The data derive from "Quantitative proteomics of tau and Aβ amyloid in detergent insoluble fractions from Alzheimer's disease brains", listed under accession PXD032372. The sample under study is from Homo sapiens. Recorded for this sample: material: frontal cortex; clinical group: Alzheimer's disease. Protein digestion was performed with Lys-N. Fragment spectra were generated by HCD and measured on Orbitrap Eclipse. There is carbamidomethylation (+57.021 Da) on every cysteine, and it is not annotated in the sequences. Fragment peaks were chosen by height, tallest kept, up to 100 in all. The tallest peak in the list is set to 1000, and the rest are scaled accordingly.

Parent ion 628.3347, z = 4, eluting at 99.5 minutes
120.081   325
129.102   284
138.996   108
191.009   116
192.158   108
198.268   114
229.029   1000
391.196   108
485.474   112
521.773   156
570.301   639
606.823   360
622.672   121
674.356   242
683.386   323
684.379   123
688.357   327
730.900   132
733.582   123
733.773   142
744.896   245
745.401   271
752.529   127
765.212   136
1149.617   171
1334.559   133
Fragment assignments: 570.301 -> y4, 683.386 -> y5 +L, 622.672 -> y15^3, 521.773 -> b9^2, 606.823 -> b11^2 +LG, 688.357 -> b12^2 +Y, 744.896 -> b13^2 +L, 120.081 -> imm(F), 745.401 -> b13^2 iso1
Assignment: KEAQTSFLHLGYLPNQLFRTF
Assignment confidence: 0.90
Could also be: none found
Mods: none | Chemical formula: C118H176N30O31 | Calculated mass: 2509.3118 Da | Explained intensity: 46% | Bonds covered: 7 of 20 | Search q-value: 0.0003 | Protein's organism: Homo sapiens | Order taken from the database: K1-S6, F7-H9, L10-G11, P14-Q16, F18-F21